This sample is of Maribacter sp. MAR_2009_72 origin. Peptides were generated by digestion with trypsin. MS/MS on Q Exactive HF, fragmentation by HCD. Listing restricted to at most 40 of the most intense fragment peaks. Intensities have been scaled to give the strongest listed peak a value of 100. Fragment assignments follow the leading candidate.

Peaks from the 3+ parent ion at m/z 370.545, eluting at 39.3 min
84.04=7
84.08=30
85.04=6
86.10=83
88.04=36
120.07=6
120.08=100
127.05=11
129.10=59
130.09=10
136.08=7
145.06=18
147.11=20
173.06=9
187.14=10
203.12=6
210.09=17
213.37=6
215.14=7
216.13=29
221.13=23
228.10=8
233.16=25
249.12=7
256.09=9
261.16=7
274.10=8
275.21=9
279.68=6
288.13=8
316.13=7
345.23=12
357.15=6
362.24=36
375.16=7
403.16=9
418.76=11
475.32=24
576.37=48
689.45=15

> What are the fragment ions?
147.11: y1 | 275.21: y2 | 362.24: y3 | 475.32: y4 | 576.37: y5 | 689.45: y6 | 345.23: y6++ | 418.76: y7++ | 173.06: b2 | 274.10: b3 | 129.10: y1-H2O | 130.09: y1-NH3 | 279.68: y5-H2O++ | 256.09: b3-H2O | 403.16: b4-H2O | 88.04: a1 | 145.06: a2 | 187.14: internal-LT-CO | 215.14: internal-LT | 216.13: internal-SK | 221.13: internal-TF-CO | 233.16: internal-FL-CO | 249.12: internal-TF | 261.16: internal-FL | 84.08: Imm-K-NH3 | 86.10: Imm-L/I | 120.08: Imm-F

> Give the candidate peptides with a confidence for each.
DGTFLTLSKK 99%

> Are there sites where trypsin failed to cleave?
The enzyme failed to cut after K9, giving a count of 1.

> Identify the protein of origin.
Small ribosomal subunit protein uS2 (rpsB, A0A1H4MRI2, Maribacter dokdonensis), residues 123 to 132.

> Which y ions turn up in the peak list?
y1, y2, y3, y4, y5, y6 and y7.

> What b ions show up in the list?
b2 and b3.